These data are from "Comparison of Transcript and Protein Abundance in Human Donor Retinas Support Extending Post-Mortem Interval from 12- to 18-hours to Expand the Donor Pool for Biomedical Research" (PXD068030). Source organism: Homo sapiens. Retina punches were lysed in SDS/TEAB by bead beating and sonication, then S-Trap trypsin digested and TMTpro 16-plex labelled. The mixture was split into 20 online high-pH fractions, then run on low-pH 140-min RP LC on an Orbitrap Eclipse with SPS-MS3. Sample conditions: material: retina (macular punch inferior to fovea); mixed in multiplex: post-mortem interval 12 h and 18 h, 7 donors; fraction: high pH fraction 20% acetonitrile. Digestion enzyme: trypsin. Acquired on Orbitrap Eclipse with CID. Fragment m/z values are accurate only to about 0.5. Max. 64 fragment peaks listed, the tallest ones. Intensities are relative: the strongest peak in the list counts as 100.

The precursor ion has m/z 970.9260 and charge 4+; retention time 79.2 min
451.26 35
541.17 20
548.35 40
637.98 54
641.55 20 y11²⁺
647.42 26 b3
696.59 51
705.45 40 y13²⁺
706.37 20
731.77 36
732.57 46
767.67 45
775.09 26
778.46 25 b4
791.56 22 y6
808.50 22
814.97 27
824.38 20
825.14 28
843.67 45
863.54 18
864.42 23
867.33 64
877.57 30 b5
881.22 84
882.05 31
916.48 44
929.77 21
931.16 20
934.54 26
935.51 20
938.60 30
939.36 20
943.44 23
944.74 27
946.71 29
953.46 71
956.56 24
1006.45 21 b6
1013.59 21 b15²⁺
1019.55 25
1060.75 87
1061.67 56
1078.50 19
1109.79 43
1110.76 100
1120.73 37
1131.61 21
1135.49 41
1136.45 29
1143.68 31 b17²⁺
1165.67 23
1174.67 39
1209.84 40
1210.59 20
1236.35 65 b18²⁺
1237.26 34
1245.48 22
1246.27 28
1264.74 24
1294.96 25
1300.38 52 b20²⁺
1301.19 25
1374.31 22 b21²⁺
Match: [TMTpro]-NVEMVEGDQGQM[Oxidation]C[Carbamidomethyl]INMEWGAFGDNGC[Carbamidomethyl]LDDIR
Confidence: 50%
Could also be: [TMTpro]-NVEMVEGDQGQMC[Carbamidomethyl]INM[Oxidation]EWGAFGDNGC[Carbamidomethyl]LDDIR (confidence 5%)
Measured neutral mass: 3879.675 Da